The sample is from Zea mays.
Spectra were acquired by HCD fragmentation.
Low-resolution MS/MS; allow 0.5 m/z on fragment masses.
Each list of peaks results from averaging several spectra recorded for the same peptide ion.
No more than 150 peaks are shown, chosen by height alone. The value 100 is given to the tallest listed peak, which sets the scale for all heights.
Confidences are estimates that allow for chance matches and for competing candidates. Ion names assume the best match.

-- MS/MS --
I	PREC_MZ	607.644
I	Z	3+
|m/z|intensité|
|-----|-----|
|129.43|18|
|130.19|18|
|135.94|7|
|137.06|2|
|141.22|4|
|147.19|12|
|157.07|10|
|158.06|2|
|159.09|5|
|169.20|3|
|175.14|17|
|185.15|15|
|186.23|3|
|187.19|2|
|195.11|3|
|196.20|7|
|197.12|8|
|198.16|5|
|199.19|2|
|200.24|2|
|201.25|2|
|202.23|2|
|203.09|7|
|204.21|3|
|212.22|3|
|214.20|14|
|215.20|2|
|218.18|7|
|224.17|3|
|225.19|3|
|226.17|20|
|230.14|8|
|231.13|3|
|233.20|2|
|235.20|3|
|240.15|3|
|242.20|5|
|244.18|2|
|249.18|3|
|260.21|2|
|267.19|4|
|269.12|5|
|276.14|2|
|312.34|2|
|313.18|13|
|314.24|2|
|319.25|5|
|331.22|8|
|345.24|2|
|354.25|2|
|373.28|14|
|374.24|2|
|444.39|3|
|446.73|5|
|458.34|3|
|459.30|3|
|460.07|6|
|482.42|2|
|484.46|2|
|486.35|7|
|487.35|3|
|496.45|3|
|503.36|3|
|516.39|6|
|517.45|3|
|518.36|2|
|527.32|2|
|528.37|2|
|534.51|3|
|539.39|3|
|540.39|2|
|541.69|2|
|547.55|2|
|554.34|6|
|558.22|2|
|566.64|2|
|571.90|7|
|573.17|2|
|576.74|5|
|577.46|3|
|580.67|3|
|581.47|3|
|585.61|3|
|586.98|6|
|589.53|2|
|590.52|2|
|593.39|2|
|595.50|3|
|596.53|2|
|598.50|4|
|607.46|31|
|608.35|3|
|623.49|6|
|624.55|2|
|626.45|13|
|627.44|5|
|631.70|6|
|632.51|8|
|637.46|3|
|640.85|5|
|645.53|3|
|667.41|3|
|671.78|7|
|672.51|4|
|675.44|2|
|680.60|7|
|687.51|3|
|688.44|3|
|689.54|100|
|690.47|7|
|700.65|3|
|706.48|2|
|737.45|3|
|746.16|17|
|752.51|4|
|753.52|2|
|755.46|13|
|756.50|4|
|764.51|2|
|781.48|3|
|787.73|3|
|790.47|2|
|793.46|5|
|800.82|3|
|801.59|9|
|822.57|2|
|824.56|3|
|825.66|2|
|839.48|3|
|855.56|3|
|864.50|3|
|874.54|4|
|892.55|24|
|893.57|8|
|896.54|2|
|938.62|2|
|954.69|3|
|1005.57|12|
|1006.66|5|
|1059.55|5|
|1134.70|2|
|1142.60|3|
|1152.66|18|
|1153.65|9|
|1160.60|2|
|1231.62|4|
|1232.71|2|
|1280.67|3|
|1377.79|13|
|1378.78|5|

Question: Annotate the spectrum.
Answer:
147.19,y1 +K
218.18,y2 +A
319.25,y3 +T
482.42,y4 +Y
539.39,y5 +G
626.45,y6 +S
755.46,y7 +E
892.55,y8 +H
1005.57,y9 +L
1152.66,y10 +F
1280.67,y11 +Q
1377.79,y12 +P
689.54,y12++
746.16,y13++ +I
331.22,b3 +TTQ
444.39,b4 +I
130.19,y1-NH3
185.15,b2-H2O
313.18,b3-H2O
175.14,a2
627.44,y6 isotope
756.50,y7 isotope
893.57,y8 isotope
1006.66,y9 isotope
1153.65,y10 isotope
1378.78,y12 isotope

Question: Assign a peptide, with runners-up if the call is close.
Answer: TTQIPQFLHESGYTAK
Match probability: 99%

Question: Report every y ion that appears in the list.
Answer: y1, y2, y3, y4, y5, y6, y7, y8, y9, y10, y11, y12 and y13.

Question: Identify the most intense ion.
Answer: That's y12++ at m/z 689.54, in other words the last 12 residues (PQFLHESGYTAK), charge 2+.